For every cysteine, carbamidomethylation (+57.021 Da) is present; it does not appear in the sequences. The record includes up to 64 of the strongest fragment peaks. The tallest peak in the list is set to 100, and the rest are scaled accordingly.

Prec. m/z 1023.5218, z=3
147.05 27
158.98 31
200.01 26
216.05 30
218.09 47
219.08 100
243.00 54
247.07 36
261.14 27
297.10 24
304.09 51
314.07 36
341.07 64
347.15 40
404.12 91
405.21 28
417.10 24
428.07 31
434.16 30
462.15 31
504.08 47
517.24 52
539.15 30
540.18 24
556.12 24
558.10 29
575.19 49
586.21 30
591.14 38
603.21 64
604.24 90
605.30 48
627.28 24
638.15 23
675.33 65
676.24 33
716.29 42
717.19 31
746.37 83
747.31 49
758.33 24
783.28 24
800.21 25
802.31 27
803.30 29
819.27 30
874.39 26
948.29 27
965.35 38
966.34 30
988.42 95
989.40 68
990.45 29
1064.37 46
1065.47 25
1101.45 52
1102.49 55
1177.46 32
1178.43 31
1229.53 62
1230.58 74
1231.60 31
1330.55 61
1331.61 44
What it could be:
1) FVGASPENYVIFAQNTTGAINQAASLWAK (prob. 0.99)
Elemental formula: C140H210N36O42 | Monoisotopic mass: 3067.5403 Da | Explained intensity: 60% | Backbone bonds with an ion: 20 of 28
Fragment matches:
- y1, 147.05
- Imm-W, 158.98
- y2-H2O, 200.01
- y2, 218.09
- a2, 219.08
- b2, 247.07
- b3, 304.09
- y3, 404.12
- y3 13C, 405.21
- b5, 462.15
- y4, 517.24
- y5-H2O, 586.21
- y5, 604.24
- y5 13C, 605.30
- y6, 675.33
- y6 13C, 676.24
- y14++, 716.29
- y7, 746.37
- y7 13C, 747.31
- b8, 802.31
- b15++, 819.27
- y8, 874.39
- b9-NH3, 948.29
- b9, 965.35
- b9 13C, 966.34
- y9, 988.42
- y9 13C, 989.40
- b10, 1064.37
- b10 13C, 1065.47
- y10, 1101.45
- b11, 1177.46
- y12, 1229.53
- y13, 1330.55
- y13 13C, 1331.61

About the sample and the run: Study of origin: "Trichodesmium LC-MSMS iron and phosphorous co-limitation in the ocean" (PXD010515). The sample derives from Trichodesmium erythraeum IMS101. The sample: strain: IMS101. The peptides come from proteins digested with trypsin. The instrument in this experiment was Orbitrap Fusion. The fragment scans are low resolution (about ±0.5 m/z).